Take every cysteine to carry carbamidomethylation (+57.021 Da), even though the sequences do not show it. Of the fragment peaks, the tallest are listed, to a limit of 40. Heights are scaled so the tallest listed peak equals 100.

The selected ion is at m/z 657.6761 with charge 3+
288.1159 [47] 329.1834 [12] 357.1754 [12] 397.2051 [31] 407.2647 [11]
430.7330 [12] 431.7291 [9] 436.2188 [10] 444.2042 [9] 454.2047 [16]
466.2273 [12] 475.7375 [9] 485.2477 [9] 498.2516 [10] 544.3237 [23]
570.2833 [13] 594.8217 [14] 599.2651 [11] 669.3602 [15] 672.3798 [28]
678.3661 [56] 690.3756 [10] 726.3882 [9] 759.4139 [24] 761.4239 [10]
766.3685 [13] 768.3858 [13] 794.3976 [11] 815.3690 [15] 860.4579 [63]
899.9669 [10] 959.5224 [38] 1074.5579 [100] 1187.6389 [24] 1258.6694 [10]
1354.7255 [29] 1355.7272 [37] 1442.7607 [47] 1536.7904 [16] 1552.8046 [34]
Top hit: TADIQSPALDVTSQHFLK
ID confidence: very strong
PTMs: none; Elemental formula: C87H139N23O29; Precursor error: -2.2 ppm; Intensity explained: 77%; Bonds covered: 13 of 17; Neutral mass: 1970.006 Da
Assignments:
mz,ion
1074.5579,y9
860.4579,y7
678.3661,y12++
288.1159,b3
1442.7607,y13
959.5224,y8
1355.7272,y12
1552.8046,y14-H2O
397.2051,PALD internal
672.3798,y5
759.4139,y6
1187.6389,y10
544.3237,y4
454.2047,TSQH internal
669.3602,y12-H2O++
766.3685,b8-H2O
329.1834,IQS internal
430.7330,y7++
357.1754,DIQ internal
599.2651,b6-NH3
407.2647,y3
899.9669,y16++
1258.6694,y11
444.2042,DIQS internal

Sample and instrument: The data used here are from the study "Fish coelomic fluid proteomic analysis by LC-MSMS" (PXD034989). For digestion, trypsin was used. Note that the instrument was timsTOF Pro.